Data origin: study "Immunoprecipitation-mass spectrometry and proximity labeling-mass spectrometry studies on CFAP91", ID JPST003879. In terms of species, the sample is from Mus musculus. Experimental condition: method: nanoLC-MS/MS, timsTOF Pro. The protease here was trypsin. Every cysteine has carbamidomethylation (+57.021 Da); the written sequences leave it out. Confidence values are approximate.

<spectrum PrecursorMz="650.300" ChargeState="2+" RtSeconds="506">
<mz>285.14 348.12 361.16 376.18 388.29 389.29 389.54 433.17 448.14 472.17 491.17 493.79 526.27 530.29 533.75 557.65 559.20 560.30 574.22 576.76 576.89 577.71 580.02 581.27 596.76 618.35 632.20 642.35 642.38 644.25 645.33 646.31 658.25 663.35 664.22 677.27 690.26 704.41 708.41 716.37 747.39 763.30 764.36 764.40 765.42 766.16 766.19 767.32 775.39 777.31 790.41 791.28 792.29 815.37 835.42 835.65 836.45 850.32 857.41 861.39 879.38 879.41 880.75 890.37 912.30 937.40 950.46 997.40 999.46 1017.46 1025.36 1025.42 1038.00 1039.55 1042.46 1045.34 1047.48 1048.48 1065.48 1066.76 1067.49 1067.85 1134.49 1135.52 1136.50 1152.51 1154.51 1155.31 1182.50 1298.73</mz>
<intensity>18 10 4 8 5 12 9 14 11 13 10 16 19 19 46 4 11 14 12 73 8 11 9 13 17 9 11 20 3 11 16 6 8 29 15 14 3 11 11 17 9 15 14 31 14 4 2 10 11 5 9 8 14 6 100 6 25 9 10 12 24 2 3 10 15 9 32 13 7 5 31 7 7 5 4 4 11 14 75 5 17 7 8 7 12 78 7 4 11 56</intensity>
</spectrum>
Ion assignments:
- y7, 835.42
- y10, 1152.51
- y9, 1065.48
- y10++, 576.76
- y8, 950.46
- y6, 764.40
- b9, 1025.36
- y5, 663.35
- y5-H2O, 645.33
- b8, 912.30
- y9-NH3, 1048.48
- y9-H2O, 1047.48
- b4-NH3, 448.14
- y6-NH3, 747.39
- y10-H2O, 1134.49
- y5-NH3, 646.31
- y3, 388.29
Interpretation: FSN(deam)DATCDIKK
How sure: 0.99
Not ruled out: none in contention
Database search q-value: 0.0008; Species: Mus musculus; Observed mass: 1298.585 Da